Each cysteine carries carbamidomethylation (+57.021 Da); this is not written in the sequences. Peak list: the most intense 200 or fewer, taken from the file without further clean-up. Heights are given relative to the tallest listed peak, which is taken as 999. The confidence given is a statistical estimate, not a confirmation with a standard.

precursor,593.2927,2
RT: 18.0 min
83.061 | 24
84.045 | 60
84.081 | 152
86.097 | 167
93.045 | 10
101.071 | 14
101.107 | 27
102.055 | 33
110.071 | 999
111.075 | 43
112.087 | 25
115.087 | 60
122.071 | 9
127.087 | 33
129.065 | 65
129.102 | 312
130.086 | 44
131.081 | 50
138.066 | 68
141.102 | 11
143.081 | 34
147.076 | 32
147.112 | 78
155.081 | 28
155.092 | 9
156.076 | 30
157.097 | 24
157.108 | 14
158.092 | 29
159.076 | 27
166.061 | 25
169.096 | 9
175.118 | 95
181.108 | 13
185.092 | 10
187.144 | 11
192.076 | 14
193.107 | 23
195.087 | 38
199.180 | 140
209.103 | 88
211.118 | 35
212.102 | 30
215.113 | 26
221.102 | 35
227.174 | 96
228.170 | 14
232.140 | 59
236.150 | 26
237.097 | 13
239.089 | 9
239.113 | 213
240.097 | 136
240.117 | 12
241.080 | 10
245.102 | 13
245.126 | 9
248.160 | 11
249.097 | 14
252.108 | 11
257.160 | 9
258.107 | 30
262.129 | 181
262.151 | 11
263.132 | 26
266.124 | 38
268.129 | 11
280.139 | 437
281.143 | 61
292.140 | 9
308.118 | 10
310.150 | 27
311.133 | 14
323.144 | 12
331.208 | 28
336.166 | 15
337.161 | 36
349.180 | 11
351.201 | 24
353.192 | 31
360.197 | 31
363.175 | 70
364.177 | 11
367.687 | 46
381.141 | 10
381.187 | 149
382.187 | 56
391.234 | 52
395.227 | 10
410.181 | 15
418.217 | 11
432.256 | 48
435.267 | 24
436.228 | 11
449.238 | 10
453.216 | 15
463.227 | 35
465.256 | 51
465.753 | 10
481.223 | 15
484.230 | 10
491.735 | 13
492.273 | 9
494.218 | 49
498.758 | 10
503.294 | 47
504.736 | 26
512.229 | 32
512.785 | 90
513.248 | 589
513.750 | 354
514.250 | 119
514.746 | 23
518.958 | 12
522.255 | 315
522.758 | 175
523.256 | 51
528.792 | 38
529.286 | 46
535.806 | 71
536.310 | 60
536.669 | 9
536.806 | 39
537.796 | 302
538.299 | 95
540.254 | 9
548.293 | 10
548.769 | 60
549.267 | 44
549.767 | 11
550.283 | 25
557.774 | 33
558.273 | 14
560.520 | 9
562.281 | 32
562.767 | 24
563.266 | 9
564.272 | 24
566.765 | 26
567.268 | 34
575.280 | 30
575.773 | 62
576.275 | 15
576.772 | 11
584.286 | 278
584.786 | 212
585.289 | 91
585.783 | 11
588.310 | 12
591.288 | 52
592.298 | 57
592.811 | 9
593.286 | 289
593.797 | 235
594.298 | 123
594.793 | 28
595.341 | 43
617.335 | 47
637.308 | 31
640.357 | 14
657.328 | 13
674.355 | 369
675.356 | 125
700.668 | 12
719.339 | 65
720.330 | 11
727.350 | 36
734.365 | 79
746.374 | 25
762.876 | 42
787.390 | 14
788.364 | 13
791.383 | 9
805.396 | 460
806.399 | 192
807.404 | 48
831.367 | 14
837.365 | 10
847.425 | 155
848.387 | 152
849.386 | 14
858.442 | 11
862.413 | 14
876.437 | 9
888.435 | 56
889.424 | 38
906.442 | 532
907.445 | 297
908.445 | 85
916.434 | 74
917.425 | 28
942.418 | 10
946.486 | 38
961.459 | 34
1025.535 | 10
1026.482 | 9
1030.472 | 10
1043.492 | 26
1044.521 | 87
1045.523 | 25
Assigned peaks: y1 at 175.118, y2 at 232.140, y3 at 331.208, y4 at 432.256, y5 at 503.294, y6 at 617.335, y7 at 674.355, y8 at 805.396, y9 at 906.442, y10 at 1043.492, y10++ at 522.255, y11++ at 557.774, b2 at 143.081, b3 at 280.139, b4 at 381.187, b5 at 512.229, y1-H2O at 157.108, y1-NH3 at 158.092, y2-NH3 at 215.113, y7-NH3 at 657.328, y8-H2O at 787.390, y8-NH3 at 788.364, y9-H2O at 888.435, y9-NH3 at 889.424, y10-NH3 at 1026.482, y10-H2O++ at 513.248, y11-H2O++ at 548.769, b3-H2O at 262.129, b4-H2O at 363.175, b5-H2O at 494.218, b9-H2O at 837.365, a2 at 115.087, a4 at 353.192, a5 at 484.230, prec-H2O++ at 584.286, int. VG-CO at 129.102, int. VG at 157.097, int. AH-CO at 181.108, int. AH at 209.103, int. HT-CO at 211.118, int. HT-H2O at 221.102, int. HT at 239.113, int. AHT-H2O at 292.140, int. AHT at 310.150, H immonium at 110.071, R-NH3 immonium at 112.087, H immonium isotope at 111.075, int. HT isotope at 240.117, b3-H2O isotope at 263.132, b3 isotope at 281.143, b4-H2O isotope at 364.177, b4 isotope at 382.187, y10-H2O++ isotope at 513.750, y10-H2O++ 2nd isotope at 514.250, y10++ isotope at 522.758, y10++ 2nd isotope at 523.256, y11-H2O++ isotope at 549.267, y11-H2O++ 2nd isotope at 549.767, y11++ isotope at 558.273, prec-H2O++ isotope at 584.786, prec-H2O++ 2nd isotope at 585.289, y7 isotope at 675.356, y8 isotope at 806.399, y8 2nd isotope at 807.404, y9 isotope at 907.445, y9 2nd isotope at 908.445
Peptide matches:
* AAHTMGNATVGR, 0.99
Chemical formula: C47H80N18O16S
Mass error: -1.0 ppm
Matched intensity: 61%
Bond coverage: 11 of 11
Protein: Lamina-associated polypeptide 2, isoform alpha (TMPO, P42166)
Measured neutral mass: 1184.571 Da
Order not shown by the fragments: none

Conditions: Taxonomy: Homo sapiens. Sample conditions: strain: K562; treatment: none (nuclear proteome); extract: nuclear extract, FASP digest; method: label-free, SAX fractionation; fraction: SAX pH 11. The fragmentation method was HCD.